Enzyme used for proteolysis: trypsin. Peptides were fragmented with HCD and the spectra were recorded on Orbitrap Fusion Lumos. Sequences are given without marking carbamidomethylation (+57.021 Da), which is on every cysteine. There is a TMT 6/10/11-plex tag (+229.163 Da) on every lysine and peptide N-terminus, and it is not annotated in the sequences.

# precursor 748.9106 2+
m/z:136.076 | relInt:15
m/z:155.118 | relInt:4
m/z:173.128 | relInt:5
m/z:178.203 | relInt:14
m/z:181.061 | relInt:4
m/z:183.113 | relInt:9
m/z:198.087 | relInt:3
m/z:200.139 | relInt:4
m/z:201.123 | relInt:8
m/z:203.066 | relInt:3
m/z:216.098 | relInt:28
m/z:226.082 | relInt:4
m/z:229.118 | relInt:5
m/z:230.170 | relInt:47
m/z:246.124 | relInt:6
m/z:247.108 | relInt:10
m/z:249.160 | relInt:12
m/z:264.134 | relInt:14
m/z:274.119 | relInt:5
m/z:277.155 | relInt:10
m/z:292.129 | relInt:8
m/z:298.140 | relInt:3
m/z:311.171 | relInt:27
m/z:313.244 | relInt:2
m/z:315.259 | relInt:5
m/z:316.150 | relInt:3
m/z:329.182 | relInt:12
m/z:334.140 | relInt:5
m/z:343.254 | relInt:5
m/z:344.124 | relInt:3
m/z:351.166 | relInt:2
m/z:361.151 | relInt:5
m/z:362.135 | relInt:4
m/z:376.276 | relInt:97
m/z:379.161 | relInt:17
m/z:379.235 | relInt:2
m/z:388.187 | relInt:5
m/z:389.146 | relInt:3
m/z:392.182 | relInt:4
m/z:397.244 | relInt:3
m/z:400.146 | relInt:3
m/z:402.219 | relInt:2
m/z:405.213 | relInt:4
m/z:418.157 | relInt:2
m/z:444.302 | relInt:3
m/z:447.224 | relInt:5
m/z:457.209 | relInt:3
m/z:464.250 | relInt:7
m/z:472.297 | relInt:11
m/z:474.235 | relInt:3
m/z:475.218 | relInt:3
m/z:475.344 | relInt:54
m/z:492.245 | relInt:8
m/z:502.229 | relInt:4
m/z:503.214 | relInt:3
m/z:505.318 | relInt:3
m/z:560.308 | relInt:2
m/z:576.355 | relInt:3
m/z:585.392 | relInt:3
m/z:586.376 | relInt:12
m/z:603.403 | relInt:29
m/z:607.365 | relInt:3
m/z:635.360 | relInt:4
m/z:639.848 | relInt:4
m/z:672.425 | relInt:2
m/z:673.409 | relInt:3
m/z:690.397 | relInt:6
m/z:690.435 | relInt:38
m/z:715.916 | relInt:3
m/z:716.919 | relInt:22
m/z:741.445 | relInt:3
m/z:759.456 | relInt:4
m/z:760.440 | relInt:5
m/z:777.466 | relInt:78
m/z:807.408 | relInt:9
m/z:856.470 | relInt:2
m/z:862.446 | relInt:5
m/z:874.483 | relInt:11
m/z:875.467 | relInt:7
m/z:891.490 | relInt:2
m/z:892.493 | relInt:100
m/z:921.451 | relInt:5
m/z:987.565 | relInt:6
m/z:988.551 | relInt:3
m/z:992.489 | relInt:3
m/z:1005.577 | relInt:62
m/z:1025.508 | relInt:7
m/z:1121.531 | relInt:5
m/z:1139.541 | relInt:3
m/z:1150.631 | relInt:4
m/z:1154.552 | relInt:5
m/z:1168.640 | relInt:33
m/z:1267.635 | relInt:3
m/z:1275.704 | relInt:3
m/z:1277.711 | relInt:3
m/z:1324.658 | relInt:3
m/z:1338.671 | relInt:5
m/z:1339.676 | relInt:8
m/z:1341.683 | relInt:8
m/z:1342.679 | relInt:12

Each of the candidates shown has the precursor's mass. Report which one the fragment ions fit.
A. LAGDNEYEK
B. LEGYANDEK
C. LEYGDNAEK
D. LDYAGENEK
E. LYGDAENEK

Answer: C
In terms of matched b and y ions, the counts are 6 for A, 8 for B, 14 for C, 6 for D and 6 for E.

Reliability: 0.90
Marked peaks: y1+ at 376.276, cleaved tag at 230.170, Imm-Y at 136.076, b2+ at 472.297, b5+ at 807.408, y7+ at 1025.508, y4+ at 690.397, y8+ at 1154.552, b1+ at 343.254, y6+ at 862.446, a1+ at 315.259, b6+ at 921.451, b8+ at 1121.531, b3+ at 635.360, a2+ at 444.302, y2+ at 505.318, b7+ at 992.489, y3+ at 576.355, a3+ at 607.365